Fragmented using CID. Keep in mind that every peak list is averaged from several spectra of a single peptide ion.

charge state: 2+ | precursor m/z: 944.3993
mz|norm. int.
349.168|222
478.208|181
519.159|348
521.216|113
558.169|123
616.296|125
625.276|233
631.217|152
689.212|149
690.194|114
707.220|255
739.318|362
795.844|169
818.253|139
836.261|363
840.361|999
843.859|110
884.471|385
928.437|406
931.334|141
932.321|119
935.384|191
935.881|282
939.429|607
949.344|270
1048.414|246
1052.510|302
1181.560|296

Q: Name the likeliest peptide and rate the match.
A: DSSNDGMELVTNFESDK (prob. 0.99)

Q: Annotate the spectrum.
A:
y3: 349.168
y4: 478.208
b5: 519.159
b6-H2O: 558.169
y5: 625.276
b7-H2O: 689.212
b7-NH3: 690.194
b7: 707.220
y6: 739.318
b8-H2O: 818.253
b8: 836.261
y7: 840.361
b9-H2O: 931.334
b9-NH3: 932.321
p-H2O^2: 935.384
p-NH3^2: 935.881
y8: 939.429
b9: 949.344
b10: 1048.414
y9: 1052.510
y10: 1181.560